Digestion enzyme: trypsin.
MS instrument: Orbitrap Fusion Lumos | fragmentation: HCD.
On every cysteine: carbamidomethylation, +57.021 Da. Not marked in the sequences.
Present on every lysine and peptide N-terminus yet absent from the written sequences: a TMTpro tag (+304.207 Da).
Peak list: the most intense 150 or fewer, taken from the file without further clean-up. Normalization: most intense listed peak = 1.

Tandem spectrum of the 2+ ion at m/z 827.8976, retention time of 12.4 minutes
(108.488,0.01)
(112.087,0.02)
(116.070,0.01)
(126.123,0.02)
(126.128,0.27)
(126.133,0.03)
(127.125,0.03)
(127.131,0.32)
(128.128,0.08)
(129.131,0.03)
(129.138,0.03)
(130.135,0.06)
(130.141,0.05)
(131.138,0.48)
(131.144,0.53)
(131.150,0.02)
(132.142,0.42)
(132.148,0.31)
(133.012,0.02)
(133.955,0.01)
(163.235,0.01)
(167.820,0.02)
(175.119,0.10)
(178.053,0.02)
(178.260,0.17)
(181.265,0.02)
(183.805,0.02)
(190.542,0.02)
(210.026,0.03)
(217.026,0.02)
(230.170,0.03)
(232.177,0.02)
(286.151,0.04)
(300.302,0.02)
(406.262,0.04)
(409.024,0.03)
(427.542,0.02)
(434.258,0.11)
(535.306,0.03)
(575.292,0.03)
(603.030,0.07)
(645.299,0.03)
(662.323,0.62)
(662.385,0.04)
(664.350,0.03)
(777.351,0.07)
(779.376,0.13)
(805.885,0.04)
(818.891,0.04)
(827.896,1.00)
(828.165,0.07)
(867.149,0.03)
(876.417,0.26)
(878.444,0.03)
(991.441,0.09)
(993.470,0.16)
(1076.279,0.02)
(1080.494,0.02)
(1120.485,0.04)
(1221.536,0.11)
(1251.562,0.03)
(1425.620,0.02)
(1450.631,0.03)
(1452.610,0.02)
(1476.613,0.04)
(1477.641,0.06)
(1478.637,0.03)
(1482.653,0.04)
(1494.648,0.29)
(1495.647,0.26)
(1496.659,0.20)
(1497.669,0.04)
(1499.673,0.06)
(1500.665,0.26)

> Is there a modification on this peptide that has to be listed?
None to report.

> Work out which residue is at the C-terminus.
R = arginine.

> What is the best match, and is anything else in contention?
#1 ETEDVDSGGGTQR - 0.99

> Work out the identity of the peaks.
[(175.119, "y1 +R"), (575.292, "y6"), (662.323, "y7 +S"), (777.351, "y8 +D"), (876.417, "y9 +V"), (991.441, "y10 +D"), (1120.485, "y11 +E"), (1221.536, "y12 +T"), (434.258, "b1 +E"), (535.306, "b2 +T"), (664.350, "b3 +E"), (779.376, "b4 +D"), (878.444, "b5 +V"), (993.470, "b6 +D"), (1080.494, "b7 +S"), (1251.562, "b10 +GGG"), (286.151, "y2-NH3"), (645.299, "y7-NH3"), (406.262, "a1"), (818.891, "precursor-H2O(2+)"), (827.896, "precursor(2+)"), (112.087, "imm. R-NH3"), (126.123, "tag reporter"), (126.128, "tag reporter"), (126.133, "tag reporter"), (127.125, "tag reporter"), (127.131, "tag reporter"), (128.128, "tag reporter"), (129.131, "tag reporter"), (129.138, "tag reporter"), (130.135, "tag reporter"), (130.141, "tag reporter"), (131.138, "tag reporter"), (131.144, "tag reporter"), (131.150, "tag reporter"), (132.142, "tag reporter"), (132.148, "tag reporter")]

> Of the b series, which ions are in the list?
b1, b2, b3, b4, b5, b6, b7 and b10.

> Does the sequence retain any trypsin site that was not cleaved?
Zero missed sites.